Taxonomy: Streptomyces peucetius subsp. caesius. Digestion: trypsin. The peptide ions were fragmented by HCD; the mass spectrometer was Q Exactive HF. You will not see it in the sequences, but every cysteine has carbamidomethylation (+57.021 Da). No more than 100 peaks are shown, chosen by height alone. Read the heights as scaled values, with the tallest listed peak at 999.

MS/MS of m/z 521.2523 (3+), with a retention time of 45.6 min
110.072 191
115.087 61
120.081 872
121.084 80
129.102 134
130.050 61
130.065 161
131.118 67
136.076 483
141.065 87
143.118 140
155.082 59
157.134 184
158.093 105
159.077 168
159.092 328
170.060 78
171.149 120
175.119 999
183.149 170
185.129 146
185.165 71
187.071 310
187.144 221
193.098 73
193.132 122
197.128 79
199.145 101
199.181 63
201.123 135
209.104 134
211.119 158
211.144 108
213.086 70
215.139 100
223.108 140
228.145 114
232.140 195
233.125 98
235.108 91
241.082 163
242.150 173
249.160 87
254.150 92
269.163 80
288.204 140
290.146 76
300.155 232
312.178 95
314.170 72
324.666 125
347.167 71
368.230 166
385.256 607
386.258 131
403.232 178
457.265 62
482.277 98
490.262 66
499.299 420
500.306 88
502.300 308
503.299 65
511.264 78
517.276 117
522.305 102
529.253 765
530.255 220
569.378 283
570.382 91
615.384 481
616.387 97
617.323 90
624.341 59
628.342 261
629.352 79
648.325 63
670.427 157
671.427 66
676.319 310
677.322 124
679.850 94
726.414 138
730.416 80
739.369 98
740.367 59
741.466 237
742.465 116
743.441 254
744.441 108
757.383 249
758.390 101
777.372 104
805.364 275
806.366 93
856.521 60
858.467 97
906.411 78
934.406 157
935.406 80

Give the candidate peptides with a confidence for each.
* ARWDFEEENPLR, 0.99

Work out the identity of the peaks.
175.119 → y1
288.204 → y2
385.256 → y3
193.132 → y3^2
499.299 → y4
628.342 → y5
757.383 → y6
228.145 → b2
529.253 → b4
676.319 → b5
805.364 → b6
934.406 → b7
158.093 → y1-NH3
368.230 → y3-NH3
482.277 → y4-NH3
739.369 → y6-H2O
211.119 → b2-NH3
648.325 → a5
777.372 → a6
906.411 → a7
183.149 → int PL-CO
211.144 → int PL
120.081 → immonium F
159.092 → immonium W
121.084 → immonium F isotope
386.258 → y3 isotope
500.306 → y4 isotope
530.255 → b4 isotope
677.322 → b5 isotope
740.367 → y6-H2O isotope
758.390 → y6 isotope
806.366 → b6 isotope
935.406 → b7 isotope

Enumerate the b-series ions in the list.
b2, b4, b5, b6 and b7.